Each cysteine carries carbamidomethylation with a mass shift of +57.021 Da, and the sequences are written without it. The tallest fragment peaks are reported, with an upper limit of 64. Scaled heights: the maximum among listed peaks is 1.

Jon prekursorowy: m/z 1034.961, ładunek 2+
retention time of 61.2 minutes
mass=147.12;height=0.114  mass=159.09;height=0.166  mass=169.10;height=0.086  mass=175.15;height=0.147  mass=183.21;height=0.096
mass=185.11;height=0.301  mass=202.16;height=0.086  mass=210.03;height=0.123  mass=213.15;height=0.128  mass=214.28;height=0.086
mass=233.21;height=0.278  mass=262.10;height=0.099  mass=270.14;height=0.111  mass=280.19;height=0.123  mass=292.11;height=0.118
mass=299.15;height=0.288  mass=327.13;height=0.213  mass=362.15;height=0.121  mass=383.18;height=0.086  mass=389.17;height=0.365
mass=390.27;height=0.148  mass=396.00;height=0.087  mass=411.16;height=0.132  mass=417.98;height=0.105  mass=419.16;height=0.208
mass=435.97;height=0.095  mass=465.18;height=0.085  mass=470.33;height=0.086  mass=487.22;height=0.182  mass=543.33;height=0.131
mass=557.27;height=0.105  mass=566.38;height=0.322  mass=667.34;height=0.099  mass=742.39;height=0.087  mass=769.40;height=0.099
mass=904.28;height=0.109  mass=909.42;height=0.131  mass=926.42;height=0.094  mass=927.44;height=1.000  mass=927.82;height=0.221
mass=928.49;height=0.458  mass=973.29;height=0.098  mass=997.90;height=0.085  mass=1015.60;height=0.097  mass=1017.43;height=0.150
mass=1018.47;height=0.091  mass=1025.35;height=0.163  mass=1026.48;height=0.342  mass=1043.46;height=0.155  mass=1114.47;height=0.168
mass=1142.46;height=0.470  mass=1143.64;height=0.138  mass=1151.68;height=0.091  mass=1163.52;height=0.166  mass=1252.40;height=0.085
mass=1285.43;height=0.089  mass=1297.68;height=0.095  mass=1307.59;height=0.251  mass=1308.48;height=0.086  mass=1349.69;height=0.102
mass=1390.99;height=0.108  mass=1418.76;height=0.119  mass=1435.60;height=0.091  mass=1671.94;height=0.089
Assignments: 147.12 -> y1, 299.15 -> a2, 327.13 -> b2, 362.15 -> y4, 419.16 -> y5, 487.22 -> b3, 566.38 -> y6, 667.34 -> y7, 909.42 -> y9-H2O, 927.44 -> y9, 1025.35 -> b8-H2O, 1026.48 -> y10, 1043.46 -> b8, 1114.47 -> a9, 1142.46 -> b9, 1143.64 -> b9 isotope, 1163.52 -> y11, 1307.59 -> y13, 1308.48 -> y13 isotope, 1418.76 -> y14-NH3, 1435.60 -> y14
Candidates, best first:
- YYCFQGSHVPYTFGGGTK (0.99)
Mods: only the fixed ones
Formula: C96H129N23O27S
Theoretical neutral mass: 2067.9149 Da
Bond coverage: 12 of 17
Precursor neutral mass: 2067.907 Da

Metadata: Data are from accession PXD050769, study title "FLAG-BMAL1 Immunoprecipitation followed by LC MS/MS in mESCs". This one is from Mus musculus. The proteins had been digested by trypsin. Recorded with HCD fragmentation (instrument: LTQ Orbitrap). MS2 resolution: low (0.5 m/z tolerance).